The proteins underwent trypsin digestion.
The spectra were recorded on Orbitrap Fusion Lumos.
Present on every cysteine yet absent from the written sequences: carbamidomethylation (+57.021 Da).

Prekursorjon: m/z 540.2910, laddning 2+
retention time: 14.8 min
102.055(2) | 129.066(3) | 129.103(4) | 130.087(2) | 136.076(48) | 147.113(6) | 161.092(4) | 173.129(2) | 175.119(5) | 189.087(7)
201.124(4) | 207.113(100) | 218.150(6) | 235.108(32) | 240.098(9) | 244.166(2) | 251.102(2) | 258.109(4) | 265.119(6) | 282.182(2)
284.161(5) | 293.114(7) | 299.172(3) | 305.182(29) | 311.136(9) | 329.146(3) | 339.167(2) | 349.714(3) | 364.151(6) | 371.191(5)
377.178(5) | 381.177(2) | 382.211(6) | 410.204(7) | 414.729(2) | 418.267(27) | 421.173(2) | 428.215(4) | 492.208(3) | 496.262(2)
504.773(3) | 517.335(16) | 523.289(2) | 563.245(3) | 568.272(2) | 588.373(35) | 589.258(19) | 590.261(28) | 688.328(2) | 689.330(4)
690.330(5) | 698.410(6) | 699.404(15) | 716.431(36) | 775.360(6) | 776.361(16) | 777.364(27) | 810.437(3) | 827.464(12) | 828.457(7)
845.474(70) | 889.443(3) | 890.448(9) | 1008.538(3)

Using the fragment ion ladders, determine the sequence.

The 2+ precursor ion, m/z 540.2910, has neutral mass 1078.567 Da.

y series (read from the C-terminus; start 19.018, water plus a proton):
y1 147.113: +128.095 = K
y2 218.150: +71.037 = A
y3 305.182: +87.032 = S
y4 418.267: +113.085 = L/I
y5 517.335: +99.068 = V
y6 588.373: +71.038 = A
y7 716.431: +128.058 = Q
y8 845.474: +129.043 = E
y9 1008.538: +163.064 = Y
From the last y ion to the whole peptide (MH+): 71.04 = A

b series (read from the N-terminus; start 1.007, a proton):
b2 235.108: +234.101 = a gap (could be A + Y, or F + S, or H + P, in either order)
b3 364.151: +129.043 = E
b4 492.208: +128.057 = Q
b5 563.245: +71.037 = A

Sequence matched: AYEQAVISAK (theoretical mass 1078.566 Da). The ladders do not distinguish L from I.

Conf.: 99%
Peak identities: 147.11: y1, 218.15: y2, 305.18: y3, 418.27: y4, 517.34: y5, 588.37: y6, 716.43: y7, 845.47: y8, 1008.54: y9, 504.77: y9^2, 235.11: b2, 364.15: b3, 492.21: b4, 563.25: b5, 129.10: y1-H2O, 130.09: y1-NH3, 201.12: y2-NH3, 699.40: y7-NH3, 349.71: y7-H2O^2, 827.46: y8-H2O, 414.73: y8-NH3^2, 496.26: y9-NH3^2, 207.11: a2, 240.10: internal-EQ-H2O, 258.11: internal-EQ, 265.12: internal-YE-CO, 293.11: internal-YE, 299.17: internal-QAV, 311.14: internal-EQA-H2O, 329.15: internal-EQA, 421.17: internal-YEQ, 428.22: internal-EQAV, 102.06: imm(E), 136.08: imm(Y)
Another precursor seems to contribute: TSISVPDSDR (2+), giving 175.12: y1, 189.09: b2, 377.18: y3, 589.26: y5, 688.33: y6, 775.36: y7